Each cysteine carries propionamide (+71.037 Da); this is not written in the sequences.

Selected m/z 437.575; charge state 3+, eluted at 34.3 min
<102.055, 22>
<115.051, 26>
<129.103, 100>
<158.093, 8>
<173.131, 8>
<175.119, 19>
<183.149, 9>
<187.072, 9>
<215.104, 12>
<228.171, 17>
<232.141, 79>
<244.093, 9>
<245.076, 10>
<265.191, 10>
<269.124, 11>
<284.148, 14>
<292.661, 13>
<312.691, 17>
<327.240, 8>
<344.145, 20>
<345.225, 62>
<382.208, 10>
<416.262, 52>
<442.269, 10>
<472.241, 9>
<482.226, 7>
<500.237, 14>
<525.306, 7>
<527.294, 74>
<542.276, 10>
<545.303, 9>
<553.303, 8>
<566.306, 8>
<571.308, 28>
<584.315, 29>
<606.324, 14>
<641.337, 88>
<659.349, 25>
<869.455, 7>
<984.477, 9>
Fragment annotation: -
Candidates, best first: unknown

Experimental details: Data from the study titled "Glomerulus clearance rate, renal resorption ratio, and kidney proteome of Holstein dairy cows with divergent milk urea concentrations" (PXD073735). Sampled organism(s): Bos taurus. Sample details: strain: German Holstein; material: kidney cortex and medulla; medium: total mixed ration, 15% crude protein. Digestion of the proteins employed trypsin. Data were collected on Q Exactive HF.